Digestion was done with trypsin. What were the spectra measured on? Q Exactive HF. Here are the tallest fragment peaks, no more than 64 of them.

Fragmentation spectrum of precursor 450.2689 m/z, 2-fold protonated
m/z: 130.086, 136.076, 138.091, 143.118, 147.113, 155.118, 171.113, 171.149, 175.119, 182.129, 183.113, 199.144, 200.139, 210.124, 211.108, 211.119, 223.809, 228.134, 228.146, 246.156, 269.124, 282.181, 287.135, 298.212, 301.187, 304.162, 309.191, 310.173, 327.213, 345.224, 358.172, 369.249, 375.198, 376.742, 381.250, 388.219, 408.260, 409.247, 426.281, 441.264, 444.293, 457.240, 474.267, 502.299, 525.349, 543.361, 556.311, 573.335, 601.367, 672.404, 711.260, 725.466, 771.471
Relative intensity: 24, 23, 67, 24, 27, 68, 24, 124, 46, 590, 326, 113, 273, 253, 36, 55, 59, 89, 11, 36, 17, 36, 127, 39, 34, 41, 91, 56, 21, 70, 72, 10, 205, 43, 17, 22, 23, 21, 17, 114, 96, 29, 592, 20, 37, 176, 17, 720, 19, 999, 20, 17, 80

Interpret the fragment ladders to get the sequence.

At charge 2+, a precursor m/z of 450.2689 gives a neutral mass of 898.523 Da.

y fragments, read from the C-terminus, starting with one water and one proton (19.018):
y2 304.162: +285.144 = perhaps E + R, or V + W (order unknown)
y3 375.198: +71.036 = A
y4 474.267: +99.069 = V
y5 573.335: +99.068 = V
y6 672.404: +99.069 = V
y7 771.471: +99.067 = V
The gap from the last y ion to the whole peptide (MH+) is 128.06, which corresponds to Q

So far the sequence reads QVVVVA<gap 285.144>, with masses in place of the unread parts.

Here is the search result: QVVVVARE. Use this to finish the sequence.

- RE: calculated 285.144, observed 285.144
Total: 898.524 Da calculated, 898.523 Da from the precursor.

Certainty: 99%
Fragment annotation: [(143.118, "int(VA-CO)"), (171.113, "int(VA)"), (171.149, "int(VV-CO)"), (199.144, "int(VV)"), (200.139, "a(2)"), (210.124, "b(2)-H2O"), (211.108, "b(2)-NH3"), (228.134, "b(2)"), (228.146, "int(AR)"), (287.135, "y(2)-NH3"), (298.212, "int(VVV)"), (304.162, "y(2)"), (309.191, "b(3)-H2O"), (310.173, "b(3)-NH3"), (327.213, "int(VAR)"), (358.172, "y(3)-NH3"), (369.249, "int(VVVA)"), (375.198, "y(3)"), (376.742, "b(7) 2+"), (408.260, "b(4)-H2O"), (409.247, "b(4)-NH3"), (426.281, "int(VVAR)"), (441.264, "p-H2O 2+"), (457.240, "y(4)-NH3"), (474.267, "y(4)"), (556.311, "y(5)-NH3"), (573.335, "y(5)"), (672.404, "y(6)"), (771.471, "y(7)")]